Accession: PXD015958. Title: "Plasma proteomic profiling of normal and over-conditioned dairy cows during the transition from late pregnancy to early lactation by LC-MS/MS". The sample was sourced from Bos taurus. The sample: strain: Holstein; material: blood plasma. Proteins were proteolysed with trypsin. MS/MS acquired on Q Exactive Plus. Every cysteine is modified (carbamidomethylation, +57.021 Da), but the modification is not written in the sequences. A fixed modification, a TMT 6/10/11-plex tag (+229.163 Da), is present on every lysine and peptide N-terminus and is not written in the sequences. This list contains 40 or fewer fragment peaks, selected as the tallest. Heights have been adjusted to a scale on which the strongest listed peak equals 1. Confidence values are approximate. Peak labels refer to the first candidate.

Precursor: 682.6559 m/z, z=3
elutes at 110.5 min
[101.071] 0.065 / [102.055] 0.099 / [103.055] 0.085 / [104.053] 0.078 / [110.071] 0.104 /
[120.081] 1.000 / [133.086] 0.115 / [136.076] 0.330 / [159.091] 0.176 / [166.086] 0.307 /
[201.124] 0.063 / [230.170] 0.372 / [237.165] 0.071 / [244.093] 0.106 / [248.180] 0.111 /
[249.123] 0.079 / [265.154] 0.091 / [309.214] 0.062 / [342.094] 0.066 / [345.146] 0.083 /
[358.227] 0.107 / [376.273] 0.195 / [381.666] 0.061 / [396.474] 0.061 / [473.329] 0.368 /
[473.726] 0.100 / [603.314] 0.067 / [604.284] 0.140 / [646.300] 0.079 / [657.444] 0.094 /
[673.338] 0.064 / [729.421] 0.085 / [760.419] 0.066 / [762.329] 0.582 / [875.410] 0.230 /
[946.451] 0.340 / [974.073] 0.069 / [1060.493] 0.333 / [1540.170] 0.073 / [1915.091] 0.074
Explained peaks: 166.086 y1 +F; 265.154 y2 +V; 358.227 b1 +Q; 762.329 b4 +CED; 875.410 b5 +L; 946.451 b6 +A; 1060.493 b7 +N; 244.093 int(EN); 249.123 int(FT); 101.071 Q immonium; 102.055 E immonium; 104.053 M immonium; 120.081 F immonium; 230.170 cleaved tag
Best match: QCEDLANFTENMVVF
Est. probability: 0.99
Elemental formula: C86[13C]4H137N20[15N]O29S2
Precursor error: +1.1 ppm
Explained intensity: 57%
Backbone bonds with an ion: 7 of 14
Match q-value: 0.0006
Protein's organism: Bos taurus
Neutral mass: 2044.946 Da
Specificity: one end was not made by the enzyme
Order not fixed by the main ion series: C2-D4, F8-V13